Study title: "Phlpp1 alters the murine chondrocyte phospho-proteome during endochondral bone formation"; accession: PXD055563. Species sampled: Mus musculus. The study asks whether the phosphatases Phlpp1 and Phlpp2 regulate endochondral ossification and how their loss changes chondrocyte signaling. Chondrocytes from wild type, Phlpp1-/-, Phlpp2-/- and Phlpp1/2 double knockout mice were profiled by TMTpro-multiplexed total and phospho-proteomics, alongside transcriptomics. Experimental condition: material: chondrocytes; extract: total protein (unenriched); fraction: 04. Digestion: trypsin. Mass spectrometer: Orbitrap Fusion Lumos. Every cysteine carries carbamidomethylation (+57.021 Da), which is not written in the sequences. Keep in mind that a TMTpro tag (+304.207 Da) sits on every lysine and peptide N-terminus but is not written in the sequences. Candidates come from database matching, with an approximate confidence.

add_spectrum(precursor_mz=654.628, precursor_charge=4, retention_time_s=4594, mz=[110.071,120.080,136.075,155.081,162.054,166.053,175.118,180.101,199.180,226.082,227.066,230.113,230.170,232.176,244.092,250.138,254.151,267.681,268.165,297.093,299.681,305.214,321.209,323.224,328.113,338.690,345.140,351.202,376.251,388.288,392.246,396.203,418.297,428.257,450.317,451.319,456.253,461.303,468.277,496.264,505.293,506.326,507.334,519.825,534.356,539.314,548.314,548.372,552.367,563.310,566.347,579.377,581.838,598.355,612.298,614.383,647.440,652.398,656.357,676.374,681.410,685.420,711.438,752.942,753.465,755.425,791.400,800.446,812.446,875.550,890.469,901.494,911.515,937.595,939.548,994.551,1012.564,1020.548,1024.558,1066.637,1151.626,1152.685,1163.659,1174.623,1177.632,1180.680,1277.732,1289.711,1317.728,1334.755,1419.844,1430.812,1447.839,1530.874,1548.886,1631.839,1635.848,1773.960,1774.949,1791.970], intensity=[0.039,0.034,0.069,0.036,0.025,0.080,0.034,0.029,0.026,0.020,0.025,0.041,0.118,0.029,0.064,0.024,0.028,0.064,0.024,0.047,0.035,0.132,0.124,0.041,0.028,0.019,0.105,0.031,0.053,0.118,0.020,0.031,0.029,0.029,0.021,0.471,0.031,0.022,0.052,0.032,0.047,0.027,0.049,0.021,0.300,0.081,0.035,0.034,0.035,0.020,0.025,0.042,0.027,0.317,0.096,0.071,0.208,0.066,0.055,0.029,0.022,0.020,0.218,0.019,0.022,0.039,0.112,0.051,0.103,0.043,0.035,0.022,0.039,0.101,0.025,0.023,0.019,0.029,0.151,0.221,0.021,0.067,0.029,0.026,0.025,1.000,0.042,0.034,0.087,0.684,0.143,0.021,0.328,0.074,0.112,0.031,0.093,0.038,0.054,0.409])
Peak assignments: 451.319 y1 +K; 598.355 y2 +M[+15.9949]; 299.681 y2²⁺; 711.438 y3 +I; 939.548 y5 +DI; 376.251 b1 +A; 505.293 b2 +E; 937.595 b3 +K; 1066.637 b4 +E; 1180.680 b5 +N; 1277.732 b6 +P; 1334.755 b7 +G; 1447.839 b8 +L; 1548.886 b9 +T; 1791.970 b11 +QD; 534.356 y2-CH4SO; 267.681 y2-CH4SO²⁺; 647.440 y3-CH4SO; 875.550 y5-CH4SO; 1151.626 y7-NH3; 1163.659 b5-NH3; 581.838 b5-H2O²⁺; 1317.728 b7-NH3; 1430.812 b8-NH3; 1530.874 b9-H2O; 1773.960 b11-H2O; 1774.949 b11-NH3; 1152.685 a5; 1419.844 a8; 155.081 internal PG; 226.082 internal EN-H2O; 230.113 internal TQ; 244.092 internal EN; 268.165 internal PGL; 345.140 internal TQD; 612.298 internal PGLTQD; 305.214 whole tag
ID: AEKENPGLTQDIIM[+15.9949]K
Chance of being right: 0.99
Modified residues: oxidation on M14; Monoisotopic mass: 2614.4822 Da; Matched intensity: 68%; From protein: Programmed cell death protein 10 (Pdcd10, Q8VE70); Neutral mass: 2614.483 Da